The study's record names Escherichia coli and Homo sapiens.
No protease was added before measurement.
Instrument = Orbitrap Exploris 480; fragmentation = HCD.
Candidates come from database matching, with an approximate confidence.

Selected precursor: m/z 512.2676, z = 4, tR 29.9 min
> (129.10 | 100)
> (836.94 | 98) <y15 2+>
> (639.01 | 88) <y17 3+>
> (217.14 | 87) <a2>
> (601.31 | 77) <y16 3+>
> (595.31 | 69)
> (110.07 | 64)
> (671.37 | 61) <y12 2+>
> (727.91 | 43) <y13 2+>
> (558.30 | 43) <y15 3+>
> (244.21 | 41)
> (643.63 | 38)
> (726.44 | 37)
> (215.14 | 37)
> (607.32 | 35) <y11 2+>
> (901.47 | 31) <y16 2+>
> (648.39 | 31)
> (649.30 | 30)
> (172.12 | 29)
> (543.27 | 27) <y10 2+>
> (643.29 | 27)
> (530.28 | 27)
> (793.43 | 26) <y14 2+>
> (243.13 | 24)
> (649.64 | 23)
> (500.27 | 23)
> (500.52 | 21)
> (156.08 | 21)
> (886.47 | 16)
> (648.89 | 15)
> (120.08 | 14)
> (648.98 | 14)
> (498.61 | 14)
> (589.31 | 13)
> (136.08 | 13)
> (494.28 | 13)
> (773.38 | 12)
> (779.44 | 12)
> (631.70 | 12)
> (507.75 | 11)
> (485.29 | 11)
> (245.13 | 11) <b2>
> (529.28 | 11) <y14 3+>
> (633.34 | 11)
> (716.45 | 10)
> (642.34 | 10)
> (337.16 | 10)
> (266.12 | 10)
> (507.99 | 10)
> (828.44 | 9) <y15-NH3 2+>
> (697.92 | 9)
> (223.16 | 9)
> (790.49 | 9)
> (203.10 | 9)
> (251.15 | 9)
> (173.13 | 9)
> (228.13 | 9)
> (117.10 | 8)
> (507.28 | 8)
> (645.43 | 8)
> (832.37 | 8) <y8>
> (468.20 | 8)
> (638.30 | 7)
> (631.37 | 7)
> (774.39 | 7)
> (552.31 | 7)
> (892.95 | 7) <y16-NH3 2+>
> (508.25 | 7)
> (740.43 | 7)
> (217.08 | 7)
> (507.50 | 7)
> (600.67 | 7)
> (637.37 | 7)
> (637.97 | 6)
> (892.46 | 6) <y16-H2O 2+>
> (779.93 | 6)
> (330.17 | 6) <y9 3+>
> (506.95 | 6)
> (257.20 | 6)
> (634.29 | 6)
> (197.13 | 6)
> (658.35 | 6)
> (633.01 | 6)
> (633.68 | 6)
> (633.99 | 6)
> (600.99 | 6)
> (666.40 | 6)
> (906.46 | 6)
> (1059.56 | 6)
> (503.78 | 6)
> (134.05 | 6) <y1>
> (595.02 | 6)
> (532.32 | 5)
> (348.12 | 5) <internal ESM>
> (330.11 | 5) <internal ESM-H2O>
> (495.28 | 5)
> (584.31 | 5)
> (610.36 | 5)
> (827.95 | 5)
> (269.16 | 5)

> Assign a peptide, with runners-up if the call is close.
#1 MLESMIKKPRPTRAEGSD 0.99